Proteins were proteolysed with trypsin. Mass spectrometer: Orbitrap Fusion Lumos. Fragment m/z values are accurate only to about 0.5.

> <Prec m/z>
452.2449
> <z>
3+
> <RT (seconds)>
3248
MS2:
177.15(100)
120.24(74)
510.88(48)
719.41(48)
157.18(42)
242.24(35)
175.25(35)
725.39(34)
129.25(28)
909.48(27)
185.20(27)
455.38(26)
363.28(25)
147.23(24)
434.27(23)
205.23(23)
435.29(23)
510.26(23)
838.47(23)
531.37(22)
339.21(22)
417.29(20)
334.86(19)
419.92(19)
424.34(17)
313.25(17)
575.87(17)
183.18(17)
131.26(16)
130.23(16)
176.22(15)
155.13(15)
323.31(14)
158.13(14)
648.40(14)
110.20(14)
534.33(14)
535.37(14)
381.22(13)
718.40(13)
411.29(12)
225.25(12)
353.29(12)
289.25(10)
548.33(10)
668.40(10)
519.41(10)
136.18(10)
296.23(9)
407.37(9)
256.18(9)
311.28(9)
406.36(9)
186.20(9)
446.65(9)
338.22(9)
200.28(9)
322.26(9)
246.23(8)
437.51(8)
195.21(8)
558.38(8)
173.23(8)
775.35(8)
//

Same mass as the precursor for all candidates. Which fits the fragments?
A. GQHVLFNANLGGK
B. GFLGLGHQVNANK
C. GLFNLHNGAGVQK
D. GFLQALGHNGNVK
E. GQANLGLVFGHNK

GFLQALGHNGNVK (D). The number of matched b and y ions is 7 for A, 9 for B, 2 for C, 16 for D and 5 for E.

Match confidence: firm, 99%
Ion assignments: 110.20 immonium H, 120.24 immonium F, 147.23 y1, 177.15 a2, 205.23 b2, 246.23 y2, 334.86 y6²⁺, 363.28 y7²⁺, 417.29 y4, 419.92 y8²⁺, 455.38 y9²⁺, 519.41 y10²⁺, 531.37 y5, 575.87 y11²⁺, 668.40 y6, 725.39 y7, 838.47 y8, 909.48 y9